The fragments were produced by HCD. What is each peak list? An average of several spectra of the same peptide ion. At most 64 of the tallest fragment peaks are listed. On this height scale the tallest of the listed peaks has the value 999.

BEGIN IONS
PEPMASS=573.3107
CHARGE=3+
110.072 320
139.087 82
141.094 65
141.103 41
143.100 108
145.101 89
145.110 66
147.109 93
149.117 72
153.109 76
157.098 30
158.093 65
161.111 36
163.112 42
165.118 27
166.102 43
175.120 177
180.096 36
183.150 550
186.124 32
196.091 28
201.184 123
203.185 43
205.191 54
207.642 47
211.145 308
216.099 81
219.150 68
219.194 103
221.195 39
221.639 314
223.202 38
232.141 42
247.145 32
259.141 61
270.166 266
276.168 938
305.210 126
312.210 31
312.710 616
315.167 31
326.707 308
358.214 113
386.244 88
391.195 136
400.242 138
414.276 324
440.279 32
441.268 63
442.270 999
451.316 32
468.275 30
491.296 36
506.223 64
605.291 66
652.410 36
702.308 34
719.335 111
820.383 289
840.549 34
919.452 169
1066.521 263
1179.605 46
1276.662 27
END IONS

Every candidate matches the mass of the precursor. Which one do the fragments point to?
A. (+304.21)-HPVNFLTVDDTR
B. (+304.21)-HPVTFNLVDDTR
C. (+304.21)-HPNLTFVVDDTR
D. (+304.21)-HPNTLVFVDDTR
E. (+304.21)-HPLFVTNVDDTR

Choose E, (+304.21)-HPLFVTNVDDTR. Counting the matched b and y ions gives 10 for A, 10 for B, 10 for C, 10 for D and 17 for E.

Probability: 99%
Labelled peaks: 110.072 -> imm H; 158.093 -> y1-NH3; 175.120 -> y1; 183.150 -> internal PL-CO; 211.145 -> internal PL; 216.099 -> internal TN; 219.150 -> internal FV-CO; 221.639 -> b1^2; 247.145 -> internal FV; 259.141 -> y2-NH3; 270.166 -> b2^2; 276.168 -> y2; 305.210 -> intact tag; 315.167 -> internal VTN; 326.707 -> b3^2; 358.214 -> internal PLF; 391.195 -> y3; 400.242 -> b4^2; 414.276 -> a1; 442.270 -> b1; 491.296 -> b6-H2O^2; 506.223 -> y4; 605.291 -> y5; 652.410 -> b3; 702.308 -> y6-NH3; 719.335 -> y6; 820.383 -> y7; 919.452 -> y8; 1066.521 -> y9; 1179.605 -> y10; 1276.662 -> y11